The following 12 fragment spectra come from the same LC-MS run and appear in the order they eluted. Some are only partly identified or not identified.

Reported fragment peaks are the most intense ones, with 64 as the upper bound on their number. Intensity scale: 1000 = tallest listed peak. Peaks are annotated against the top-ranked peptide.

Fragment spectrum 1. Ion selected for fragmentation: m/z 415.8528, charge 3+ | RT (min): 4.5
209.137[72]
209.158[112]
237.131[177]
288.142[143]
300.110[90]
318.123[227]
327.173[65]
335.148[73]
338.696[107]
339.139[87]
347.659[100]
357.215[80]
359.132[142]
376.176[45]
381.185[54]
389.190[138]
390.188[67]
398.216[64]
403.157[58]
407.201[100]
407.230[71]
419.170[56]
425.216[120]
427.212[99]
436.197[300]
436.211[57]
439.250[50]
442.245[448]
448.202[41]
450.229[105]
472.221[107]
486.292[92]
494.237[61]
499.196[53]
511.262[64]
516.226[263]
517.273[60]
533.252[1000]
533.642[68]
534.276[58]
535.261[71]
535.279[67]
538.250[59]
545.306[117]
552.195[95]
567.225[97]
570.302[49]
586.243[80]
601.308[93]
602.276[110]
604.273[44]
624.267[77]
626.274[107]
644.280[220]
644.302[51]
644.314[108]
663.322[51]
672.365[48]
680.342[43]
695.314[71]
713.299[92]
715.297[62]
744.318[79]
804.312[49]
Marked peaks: 209.14 a2 | 237.13 b2 | 318.12 y2-NH3 | 335.15 y2 | 407.20 b4-H2O | 419.17 y3-NH3 | 425.22 b4 | 436.20 y3 | 516.23 y4-NH3 | 533.25 y4 | 567.23 b5-H2O | 644.28 y5-NH3 | 713.30 b6 | 804.31 y6-NH3
Candidate: HVSTC[Carbamidomethyl]QPTC[Carbamidomethyl]R [99%]
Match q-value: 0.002; Neutral mass: 1244.537 Da; Cleavage: one end was not made by the enzyme; Order not fixed by the main ion series: H1-V2, S3-T4, C5-Q6, C9-R10

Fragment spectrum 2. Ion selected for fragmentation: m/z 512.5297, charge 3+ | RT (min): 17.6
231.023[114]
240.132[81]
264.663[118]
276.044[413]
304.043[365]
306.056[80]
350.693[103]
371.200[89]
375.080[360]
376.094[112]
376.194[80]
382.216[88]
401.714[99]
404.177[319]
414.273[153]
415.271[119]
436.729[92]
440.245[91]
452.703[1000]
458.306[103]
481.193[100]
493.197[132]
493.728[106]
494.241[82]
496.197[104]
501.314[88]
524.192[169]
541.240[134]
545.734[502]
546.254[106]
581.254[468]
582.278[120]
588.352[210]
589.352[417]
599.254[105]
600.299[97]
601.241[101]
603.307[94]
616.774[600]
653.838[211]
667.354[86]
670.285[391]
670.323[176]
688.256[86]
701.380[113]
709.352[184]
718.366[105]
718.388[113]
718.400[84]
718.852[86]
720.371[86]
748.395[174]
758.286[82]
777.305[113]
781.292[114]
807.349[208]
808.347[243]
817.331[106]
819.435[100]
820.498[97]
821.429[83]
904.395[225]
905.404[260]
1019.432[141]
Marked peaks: 276.04 a2 | 304.04 b2 | 375.08 b3 | 404.18 y6^2 | 452.70 y7^2 | 524.19 internal-PHEC[Carbamidomethyl] | 541.24 y4 | 545.73 y9^2 | 581.25 y10^2 | 616.77 y11^2 | 670.29 y5 | 807.35 y6 | 904.40 y7 | 905.40 y7 M+1 | 1019.43 y8
Candidate: C[Pyro-carbamidomethyl]C[Carbamidomethyl]AAADPHEC[Carbamidomethyl]YAK [90%]
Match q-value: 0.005; Neutral mass: 1534.567 Da; Order not fixed by the main ion series: C1-C2, C10-K13

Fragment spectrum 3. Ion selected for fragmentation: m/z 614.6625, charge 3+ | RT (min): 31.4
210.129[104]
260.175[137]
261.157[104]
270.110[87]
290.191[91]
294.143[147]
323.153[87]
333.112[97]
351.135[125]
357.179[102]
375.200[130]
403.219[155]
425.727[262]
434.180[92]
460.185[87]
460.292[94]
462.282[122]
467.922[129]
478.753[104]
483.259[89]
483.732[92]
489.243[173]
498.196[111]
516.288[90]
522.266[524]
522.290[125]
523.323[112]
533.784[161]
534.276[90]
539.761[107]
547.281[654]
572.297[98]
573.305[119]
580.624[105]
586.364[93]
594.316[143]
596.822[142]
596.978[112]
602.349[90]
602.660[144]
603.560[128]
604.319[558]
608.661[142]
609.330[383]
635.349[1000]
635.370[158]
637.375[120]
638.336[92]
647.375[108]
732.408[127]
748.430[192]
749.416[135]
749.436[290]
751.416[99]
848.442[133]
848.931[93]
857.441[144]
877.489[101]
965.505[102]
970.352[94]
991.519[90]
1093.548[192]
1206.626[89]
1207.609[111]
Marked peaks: 261.16 y2 | 375.20 y3 | 425.73 b8^2 | 462.28 b4 | 489.24 internal-IFNN | 522.27 y4 | 547.28 y9^2 | 604.32 b11^2 | 608.66 parent-H2O^3 | 635.35 y5 | 748.43 y6 | 749.42 b7 | 848.44 b15^2 | 848.93 y15-NH3^2 | 857.44 y15^2 | 877.49 y7 | 965.51 b9 | 1093.55 y9 | 1207.61 b11
Candidate: KPVHGVMTN[Deamidated]EIIFNNK [55%]; alternatively KPVHGVMTNEIIFNNK isolated at M+1 [35%]
A deamidated peptide is hard to tell from a heavier isotope of the unmodified one.
Neutral mass: 1840.966 Da

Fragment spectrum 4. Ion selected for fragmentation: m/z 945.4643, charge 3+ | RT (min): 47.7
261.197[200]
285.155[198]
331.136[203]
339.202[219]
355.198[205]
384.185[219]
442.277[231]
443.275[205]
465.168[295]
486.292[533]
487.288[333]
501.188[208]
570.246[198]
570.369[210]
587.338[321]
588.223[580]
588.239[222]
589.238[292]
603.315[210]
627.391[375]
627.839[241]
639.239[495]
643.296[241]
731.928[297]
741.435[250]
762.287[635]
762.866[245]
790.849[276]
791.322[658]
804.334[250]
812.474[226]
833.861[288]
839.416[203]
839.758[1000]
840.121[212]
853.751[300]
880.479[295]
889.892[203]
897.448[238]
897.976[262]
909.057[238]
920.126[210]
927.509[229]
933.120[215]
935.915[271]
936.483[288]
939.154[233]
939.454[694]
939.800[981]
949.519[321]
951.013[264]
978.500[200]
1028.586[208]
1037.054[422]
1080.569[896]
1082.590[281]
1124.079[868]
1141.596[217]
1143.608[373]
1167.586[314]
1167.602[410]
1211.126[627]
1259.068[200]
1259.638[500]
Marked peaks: 442.28 y4 | 501.19 b6 | 570.37 y5 | 588.22 b7 | 627.39 y6 | 627.84 y12^2 | 741.44 y7 | 762.29 b9 | 812.47 y8 | 927.51 y9 | 939.45 parent-H2O^3 | 1037.05 y20^2 | 1080.57 y21^2 | 1124.08 y22^2 | 1141.60 y11 | 1167.59 y23^2 | 1259.64 y25^2
Candidate: GSGDPSSSSSSGN[Deamidated]PLVYLDVDANGKPLGR [50%]; alternatively GSGDPSSSSSSGNPLVYLDVDANGKPLGR isolated at M+1 [10%]
A deamidated peptide is hard to tell from a heavier isotope of the unmodified one.
Neutral mass: 2833.371 Da

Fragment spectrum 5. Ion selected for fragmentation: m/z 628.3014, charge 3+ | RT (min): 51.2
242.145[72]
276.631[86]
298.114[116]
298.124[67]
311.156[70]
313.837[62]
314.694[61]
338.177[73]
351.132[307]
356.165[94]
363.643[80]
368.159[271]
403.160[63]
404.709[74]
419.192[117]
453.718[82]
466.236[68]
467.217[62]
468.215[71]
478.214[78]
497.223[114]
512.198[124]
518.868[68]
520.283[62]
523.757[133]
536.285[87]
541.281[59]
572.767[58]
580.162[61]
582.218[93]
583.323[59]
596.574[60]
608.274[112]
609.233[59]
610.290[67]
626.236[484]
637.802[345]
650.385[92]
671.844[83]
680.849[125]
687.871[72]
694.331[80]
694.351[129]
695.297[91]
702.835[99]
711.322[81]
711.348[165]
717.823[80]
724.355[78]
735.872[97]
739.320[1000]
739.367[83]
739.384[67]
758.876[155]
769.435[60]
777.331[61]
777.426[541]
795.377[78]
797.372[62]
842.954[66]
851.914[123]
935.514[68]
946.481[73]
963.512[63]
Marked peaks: 368.16 y2 | 467.22 b8^2 | 512.20 b4 | 523.76 b9^2 | 536.29 internal-PPLNN | 626.24 b5 | 637.80 b11^2 | 694.35 b12^2 | 711.32 a6 | 739.32 b6
Candidate: MDHQNIPPLNNLQWY [99%]
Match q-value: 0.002; Neutral mass: 1881.882 Da; Cleavage: one end was not made by the enzyme; Order not fixed by the main ion series: M1-Q4, W14-Y15

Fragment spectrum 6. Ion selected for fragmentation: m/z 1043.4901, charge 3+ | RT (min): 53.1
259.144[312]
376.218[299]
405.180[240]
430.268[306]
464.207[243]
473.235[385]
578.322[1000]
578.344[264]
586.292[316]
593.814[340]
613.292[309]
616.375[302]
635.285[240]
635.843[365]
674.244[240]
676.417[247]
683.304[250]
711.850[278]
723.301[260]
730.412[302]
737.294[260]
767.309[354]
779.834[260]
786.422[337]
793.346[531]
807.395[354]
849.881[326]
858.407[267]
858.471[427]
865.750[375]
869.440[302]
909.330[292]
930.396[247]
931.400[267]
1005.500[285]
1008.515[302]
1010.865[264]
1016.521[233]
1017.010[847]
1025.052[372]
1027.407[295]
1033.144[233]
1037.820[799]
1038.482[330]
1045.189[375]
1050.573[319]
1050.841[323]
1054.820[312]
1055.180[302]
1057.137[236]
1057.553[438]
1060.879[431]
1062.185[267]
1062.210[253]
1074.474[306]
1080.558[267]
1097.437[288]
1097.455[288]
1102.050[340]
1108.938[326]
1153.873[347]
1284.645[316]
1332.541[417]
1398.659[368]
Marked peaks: 578.32 y10^2 | 616.38 y5 | 635.84 y11^2 | 730.41 y6 | 767.31 b7 | 858.47 y7 | 909.33 b8-H2O | 1016.52 y17^2 | 1037.82 parent-NH3^3 | 1097.44 b10
Candidate: FMN[Deamidated]SGQTC[Carbamidomethyl]VAPDYILC[Carbamidomethyl]DPSIQNQIVEK [60%]; alternatively FMNSGQ[Deamidated]TC[Carbamidomethyl]VAPDYILC[Carbamidomethyl]DPSIQNQIVEK [20%]
The peaks do not settle the modification site.
Neutral mass: 3127.448 Da

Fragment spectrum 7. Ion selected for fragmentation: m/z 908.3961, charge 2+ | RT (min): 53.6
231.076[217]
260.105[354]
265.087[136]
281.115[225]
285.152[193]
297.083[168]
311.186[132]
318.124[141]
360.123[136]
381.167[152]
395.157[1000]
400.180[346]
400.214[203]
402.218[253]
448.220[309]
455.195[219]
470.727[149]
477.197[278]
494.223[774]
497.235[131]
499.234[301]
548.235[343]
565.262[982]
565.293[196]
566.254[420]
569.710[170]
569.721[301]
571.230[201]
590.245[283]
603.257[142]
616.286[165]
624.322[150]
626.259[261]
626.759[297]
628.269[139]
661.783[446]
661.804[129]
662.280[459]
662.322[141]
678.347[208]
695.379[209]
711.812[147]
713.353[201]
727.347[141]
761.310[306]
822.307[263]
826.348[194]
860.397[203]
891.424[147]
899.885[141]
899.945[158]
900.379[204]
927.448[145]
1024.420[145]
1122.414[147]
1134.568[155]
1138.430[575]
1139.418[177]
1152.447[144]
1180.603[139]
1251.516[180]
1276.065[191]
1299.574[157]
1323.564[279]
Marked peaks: 260.11 b2 | 281.12 y2 | 395.16 y3 | 477.20 y4-NH3 | 494.22 y4 | 548.24 y5-NH3 | 565.26 y5 | 590.25 b5 | 678.35 y6 | 761.31 b7 | 1138.43 b10 | 1251.52 b11
Candidate: VC[Carbamidomethyl]GLC[Carbamidomethyl]GNFDDIAVNDF [99%]
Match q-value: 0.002; Neutral mass: 1814.778 Da; Cleavage: one end was not made by the enzyme; Order not fixed by the main ion series: V1-C2, G3-C5, G6-N7, F8-D10, D15-F16

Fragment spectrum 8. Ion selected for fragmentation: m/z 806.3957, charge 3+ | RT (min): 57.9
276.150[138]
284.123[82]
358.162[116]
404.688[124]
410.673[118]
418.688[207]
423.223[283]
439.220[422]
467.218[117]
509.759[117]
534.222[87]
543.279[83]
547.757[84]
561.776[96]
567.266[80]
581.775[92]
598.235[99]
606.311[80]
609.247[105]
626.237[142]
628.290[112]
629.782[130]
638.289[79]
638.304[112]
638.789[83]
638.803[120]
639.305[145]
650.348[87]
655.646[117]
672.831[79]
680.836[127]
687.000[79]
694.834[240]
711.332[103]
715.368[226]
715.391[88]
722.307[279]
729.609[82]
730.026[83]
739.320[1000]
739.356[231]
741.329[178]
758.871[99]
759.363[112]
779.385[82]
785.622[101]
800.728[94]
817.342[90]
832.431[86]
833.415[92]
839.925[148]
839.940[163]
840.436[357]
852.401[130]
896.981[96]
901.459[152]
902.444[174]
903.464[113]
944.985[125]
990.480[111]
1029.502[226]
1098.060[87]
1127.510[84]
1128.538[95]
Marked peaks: 418.69 b7^2 | 423.22 internal-PPLN[Deamidated] | 439.22 y3 | 467.22 b8^2 | 626.24 b5 | 629.78 b11-NH3^2 | 638.29 b11^2 | 638.79 b11^2 M+1 | 650.35 internal-PPLN[Deamidated]NL | 694.83 b12^2 | 715.37 y5 | 739.32 b6 | 758.87 b13^2 | 800.73 parent-NH3^3 | 839.93 y13^2 | 901.46 y6 | 944.99 y15-NH3^2 | 1029.50 y7 | 1127.51 b18-NH3^2
Candidate: MDHQNIPPLN[Deamidated]NLQWYIYEK [55%]; alternatively MDHQNIPPLNN[Deamidated]LQWYIYEK [40%]
The peaks do not settle the modification site.
Neutral mass: 2416.165 Da

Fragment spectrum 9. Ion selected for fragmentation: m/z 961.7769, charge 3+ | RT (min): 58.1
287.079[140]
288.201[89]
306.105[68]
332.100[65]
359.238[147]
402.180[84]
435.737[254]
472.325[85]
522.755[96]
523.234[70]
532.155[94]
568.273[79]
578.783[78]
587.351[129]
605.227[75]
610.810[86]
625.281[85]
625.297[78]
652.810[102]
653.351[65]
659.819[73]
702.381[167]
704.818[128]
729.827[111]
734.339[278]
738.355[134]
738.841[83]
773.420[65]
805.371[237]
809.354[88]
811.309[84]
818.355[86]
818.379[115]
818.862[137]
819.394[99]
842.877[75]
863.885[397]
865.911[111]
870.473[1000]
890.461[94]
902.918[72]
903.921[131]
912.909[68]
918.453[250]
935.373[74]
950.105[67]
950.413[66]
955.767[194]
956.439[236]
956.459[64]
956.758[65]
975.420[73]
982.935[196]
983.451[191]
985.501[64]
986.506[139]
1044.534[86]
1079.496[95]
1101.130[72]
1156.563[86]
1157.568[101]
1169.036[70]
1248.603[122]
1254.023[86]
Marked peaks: 288.20 y2 | 359.24 y3 | 402.18 internal-ALC[Carbamidomethyl]G | 435.74 y8^2 | 472.33 y4 | 578.78 y11^2 | 587.35 y5 | 702.38 y6 | 734.34 b7 | 773.42 y7 | 805.37 b8 | 809.35 y15-NH3^2 | 865.91 y16-NH3^2 | 870.47 y8 | 890.46 a9 | 902.92 y17^2 | 918.45 b9 | 955.77 parent-NH3^3 | 982.94 y18^2 | 985.50 y9 | 986.51 y9 M+1 | 1156.56 y11 | 1157.57 y11 M+1 | 1248.60 b12
Candidate: VPSSYAEALC[Carbamidomethyl]GLC[Carbamidomethyl]GNFNGDPADDLALR isolated at M+1 [85%]
Neutral mass: 2882.309 Da (M+1 peak); Order not fixed by the main ion series: V1-E7, G11-L12, C13-F16, N17-G18, L26-R27

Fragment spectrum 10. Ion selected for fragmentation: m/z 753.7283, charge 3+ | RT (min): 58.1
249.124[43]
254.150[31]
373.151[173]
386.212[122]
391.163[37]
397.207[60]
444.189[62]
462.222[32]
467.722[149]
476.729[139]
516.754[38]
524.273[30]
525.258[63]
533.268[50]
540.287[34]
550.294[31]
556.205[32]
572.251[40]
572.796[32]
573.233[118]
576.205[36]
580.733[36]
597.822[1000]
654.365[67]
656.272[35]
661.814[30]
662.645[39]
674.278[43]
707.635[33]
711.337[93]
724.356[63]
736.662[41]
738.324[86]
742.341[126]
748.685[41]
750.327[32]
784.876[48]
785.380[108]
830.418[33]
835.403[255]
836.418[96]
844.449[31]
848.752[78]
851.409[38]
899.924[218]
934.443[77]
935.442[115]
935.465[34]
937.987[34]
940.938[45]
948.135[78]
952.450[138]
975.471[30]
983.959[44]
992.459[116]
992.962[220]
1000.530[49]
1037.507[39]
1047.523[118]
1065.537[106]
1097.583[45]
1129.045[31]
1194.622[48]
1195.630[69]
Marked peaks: 386.21 y4 | 467.72 b9-H2O^2 | 476.73 b9^2 | 524.27 b10-H2O^2 | 533.27 b10^2 | 540.29 y11-H2O^2 | 572.80 b11-H2O^2 | 597.82 y12^2 | 654.37 y13^2 | 738.32 b7 | 830.42 y8 | 836.42 b16-H2O^2 | 851.41 b8 | 934.44 b9-H2O | 952.45 b9 | 1000.53 y10 | 1047.52 b10-H2O | 1065.54 b10 | 1097.58 y11 | 1194.62 y12 | 1195.63 y12 M+1
Candidate: NN[Deamidated]GHSVQLTLPPGLEMALGPGR [75%]; alternatively N[Deamidated]NGHSVQLTLPPGLEMALGPGR [10%]; alternatively NNGHSVQ[Deamidated]LTLPPGLEMALGPGR [5%]
The peaks do not settle the modification site.
Neutral mass: 2258.163 Da

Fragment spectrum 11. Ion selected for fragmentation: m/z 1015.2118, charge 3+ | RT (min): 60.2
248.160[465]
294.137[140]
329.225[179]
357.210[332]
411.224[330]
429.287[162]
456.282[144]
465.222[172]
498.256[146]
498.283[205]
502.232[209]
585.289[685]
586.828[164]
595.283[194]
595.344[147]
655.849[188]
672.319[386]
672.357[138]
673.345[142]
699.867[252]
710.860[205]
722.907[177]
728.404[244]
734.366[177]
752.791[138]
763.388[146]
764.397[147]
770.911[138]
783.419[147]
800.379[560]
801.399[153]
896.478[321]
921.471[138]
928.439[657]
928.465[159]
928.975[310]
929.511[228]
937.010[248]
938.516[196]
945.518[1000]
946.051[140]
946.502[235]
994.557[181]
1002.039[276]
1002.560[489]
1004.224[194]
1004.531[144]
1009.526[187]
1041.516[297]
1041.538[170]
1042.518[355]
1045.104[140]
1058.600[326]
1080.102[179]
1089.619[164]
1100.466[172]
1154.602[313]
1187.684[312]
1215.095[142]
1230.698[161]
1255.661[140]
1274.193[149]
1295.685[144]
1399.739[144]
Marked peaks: 248.16 y2 | 357.21 b4 | 411.22 y3 | 456.28 b5 | 498.26 y4 | 585.29 y5 | 655.85 y12^2 | 672.32 y6 | 763.39 y14^2 | 800.38 y7 | 928.44 y8 | 928.98 y17^2 | 937.01 b19-NH3^2 | 945.52 b19^2 | 1002.04 b20^2 | 1009.53 parent-NH3^3 | 1041.52 y9 | 1042.52 y9 M+1 | 1058.60 b21^2 | 1154.60 y10 | 1187.68 b12
Candidate: GSVLVN[Deamidated]GHPVLLPFSQSGVLIQQSSSYTK [90%]
Neutral mass: 3042.614 Da; Order not fixed by the main ion series: G1-L4, N6-L12, P13-S15, Q16-S17, G18-V19, T28-K29

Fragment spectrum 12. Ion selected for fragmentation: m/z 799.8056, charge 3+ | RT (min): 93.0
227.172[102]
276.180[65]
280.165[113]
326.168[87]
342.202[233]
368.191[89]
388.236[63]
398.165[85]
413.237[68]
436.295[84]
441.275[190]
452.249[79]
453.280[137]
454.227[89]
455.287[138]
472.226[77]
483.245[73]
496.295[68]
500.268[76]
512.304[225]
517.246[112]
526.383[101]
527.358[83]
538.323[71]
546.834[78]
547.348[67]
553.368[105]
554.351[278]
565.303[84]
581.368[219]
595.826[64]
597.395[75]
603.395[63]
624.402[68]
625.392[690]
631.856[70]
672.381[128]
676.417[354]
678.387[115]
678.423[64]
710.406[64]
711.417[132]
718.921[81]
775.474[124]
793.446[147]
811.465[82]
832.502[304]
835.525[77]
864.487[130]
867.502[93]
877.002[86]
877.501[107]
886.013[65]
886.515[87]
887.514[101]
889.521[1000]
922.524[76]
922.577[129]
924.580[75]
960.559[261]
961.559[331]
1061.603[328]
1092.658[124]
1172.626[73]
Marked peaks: nothing assigned
Candidate: unknown
Neutral mass: 2396.395 Da

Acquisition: Species listed for the study: Homo sapiens and Sus scrofa domesticus. The protein sample was treated with trypsin for digestion. MS/MS acquired on Bruker Daltonics timsTOF series.